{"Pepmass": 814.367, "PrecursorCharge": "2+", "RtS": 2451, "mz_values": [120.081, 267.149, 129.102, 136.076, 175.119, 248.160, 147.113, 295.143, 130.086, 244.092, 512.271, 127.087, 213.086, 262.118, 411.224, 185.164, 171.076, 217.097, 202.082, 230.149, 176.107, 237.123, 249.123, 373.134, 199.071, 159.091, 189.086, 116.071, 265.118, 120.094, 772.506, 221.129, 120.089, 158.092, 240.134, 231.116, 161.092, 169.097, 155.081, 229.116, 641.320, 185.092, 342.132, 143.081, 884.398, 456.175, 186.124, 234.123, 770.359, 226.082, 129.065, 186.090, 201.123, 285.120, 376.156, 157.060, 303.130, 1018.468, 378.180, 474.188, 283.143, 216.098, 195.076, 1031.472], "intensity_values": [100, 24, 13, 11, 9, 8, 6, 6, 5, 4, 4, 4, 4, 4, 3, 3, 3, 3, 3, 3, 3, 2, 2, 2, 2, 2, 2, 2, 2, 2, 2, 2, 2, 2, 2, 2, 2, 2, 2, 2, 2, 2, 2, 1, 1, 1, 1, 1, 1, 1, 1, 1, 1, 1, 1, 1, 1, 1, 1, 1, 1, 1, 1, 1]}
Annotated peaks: y1 +K = 147.113, y2 +T = 248.160, y3 +Y = 411.224, y4 +T = 512.271, y5 +E = 641.320, y6 +E = 770.359, y7 +N = 884.398, y8 +F = 1031.472, b2 +FF = 295.143, y1-18 = 129.102, y1-17 = 130.086, y2-18 = 230.149, b3-18 = 378.180, a2 = 267.149, TS-28 internal = 161.092, TS-18 internal = 171.076, TS internal = 189.086, SN internal = 202.082, NE-28 internal = 216.098, FT-28 internal = 221.129, NE-18 internal = 226.082, NF-28 internal = 234.123, TY-28 internal = 237.123, NE internal = 244.092, FT internal = 249.123, NF internal = 262.118, TY internal = 265.118, TSN-18 internal = 285.120, TSN internal = 303.130, NEE internal = 373.134, immonium F = 120.081, immonium Y = 136.076
Match: FFTSNFNEETYTK (prob. 99%)
Modifications: none
Formula: C75H102N16O25
Theoretical neutral mass: 1626.7202 Da
Explained intensity: 77%
Bonds covered: 9 of 12
Observed mass: 1626.719 Da
Stretches of unproven order: T3-N5

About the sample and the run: The proteins underwent trypsin digestion. Note that fragmentation was by HCD.